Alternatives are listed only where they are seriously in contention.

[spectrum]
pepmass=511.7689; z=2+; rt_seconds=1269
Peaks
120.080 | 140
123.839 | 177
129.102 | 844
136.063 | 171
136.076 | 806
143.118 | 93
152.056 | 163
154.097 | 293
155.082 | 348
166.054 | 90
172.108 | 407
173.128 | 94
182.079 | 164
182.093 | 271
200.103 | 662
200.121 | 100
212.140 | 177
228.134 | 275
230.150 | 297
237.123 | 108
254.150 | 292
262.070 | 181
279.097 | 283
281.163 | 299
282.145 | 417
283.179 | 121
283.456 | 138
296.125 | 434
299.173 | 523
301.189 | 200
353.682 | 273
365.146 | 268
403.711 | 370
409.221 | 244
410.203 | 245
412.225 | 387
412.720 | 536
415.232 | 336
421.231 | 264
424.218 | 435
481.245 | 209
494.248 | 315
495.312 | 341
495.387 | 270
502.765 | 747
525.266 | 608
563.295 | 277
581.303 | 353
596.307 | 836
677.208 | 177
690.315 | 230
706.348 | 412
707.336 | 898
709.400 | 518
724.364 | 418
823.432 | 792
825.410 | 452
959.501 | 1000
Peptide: QAVQATKNY
ID confidence: 0.99
Alternative assignments: nothing close
Mods: none; Elemental formula: C44H71N13O15; Precursor error: +3.9 ppm; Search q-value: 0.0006; Protein match: Dehydrodolichyl diphosphate synthase complex subunit DHDDS (DHDDS, Q86SQ9); Position in protein: 137-145; Species: Homo sapiens; Measured neutral mass: 1021.523 Da; Order taken from the database: Q1-A2
What each peak is:
136.076 → imm(Y)
172.108 → a2
182.079 → y1
182.093 → b2-H2O
200.103 → b2
212.140 → int TK-H2O
228.134 → int VQ
230.150 → int TK
279.097 → y2-NH3
281.163 → b3-H2O
282.145 → b3-NH3
283.179 → int ATK-H2O
296.125 → y2
299.173 → b3
301.189 → int ATK
353.682 → y6-H2O++
403.711 → y7-NH3++
409.221 → b4-H2O
410.203 → b4-NH3
412.225 → y7++
412.720 → b8-NH3++
415.232 → int ATKN
421.231 → b8++
424.218 → y3
481.245 → b5-NH3
502.765 → precursor-H2O++
525.266 → y4
581.303 → b6-H2O
596.307 → y5
706.348 → y6-H2O
707.336 → y6-NH3
709.400 → b7-H2O
724.364 → y6
823.432 → y7

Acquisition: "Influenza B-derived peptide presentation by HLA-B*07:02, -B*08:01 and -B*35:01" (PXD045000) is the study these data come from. The sample is from Homo sapiens. Recorded for this sample: strain: C1R.B*35:01; material: B-lymphoblastoid cells; genotype: transfected with HLA-B*35:01; treatment: uninfected; extract: HLA class I peptides immunopurified with W6/32 antibody; fraction: pool 5. The peptides were not produced by a protease digestion step. Data were collected on Q Exactive.